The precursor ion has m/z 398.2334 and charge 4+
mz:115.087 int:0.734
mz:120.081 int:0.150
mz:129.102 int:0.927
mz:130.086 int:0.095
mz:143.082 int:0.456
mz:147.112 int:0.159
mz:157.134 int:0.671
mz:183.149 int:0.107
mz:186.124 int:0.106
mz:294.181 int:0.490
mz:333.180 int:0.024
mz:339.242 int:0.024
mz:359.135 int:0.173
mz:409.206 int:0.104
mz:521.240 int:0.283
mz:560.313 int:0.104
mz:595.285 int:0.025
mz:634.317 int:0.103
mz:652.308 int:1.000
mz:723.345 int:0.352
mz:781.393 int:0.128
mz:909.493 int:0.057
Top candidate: AITGKPIKFIGMGEK
Probability: 0.99
Formula: C73H124N18O19S
Theoretical neutral mass: 1588.9011 Da
Intensity explained: 43%
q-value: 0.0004
Taxon: Pseudomonas putida
Neutral mass: 1588.904 Da
Residues whose order the peaks leave open: A1-K5, P6-I7, G11-M12, G13-E14
What each peak is:
- imm(F), 120.081
- y(1)-H2O, 129.102
- y(1)-NH3, 130.086
- y(1), 147.112
- a(2), 157.134
- y(3), 333.180
- internal-KPI, 339.242
- y(5), 521.240
- y(10) 2+, 560.313
- y(6), 634.317
- y(7), 781.393
- y(8), 909.493
Probably mixed in: AAGWDFK (2+, m/z 397.70): b(2) 143.082, y(2) 294.181, y(3) 409.206, y(4) 595.285, y(5) 652.308, y(6) 723.345

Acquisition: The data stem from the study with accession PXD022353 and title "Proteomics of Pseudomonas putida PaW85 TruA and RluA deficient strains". This sample is of Pseudomonas putida KT2440 origin. Sample conditions: strain: PaW85 (KT2440 isogenic); material: whole cells; genotype: truA deletion; medium: M9 glucose + casamino acids; time: mid-log phase. Protein cleavage by trypsin. MS instrument: LTQ Orbitrap XL.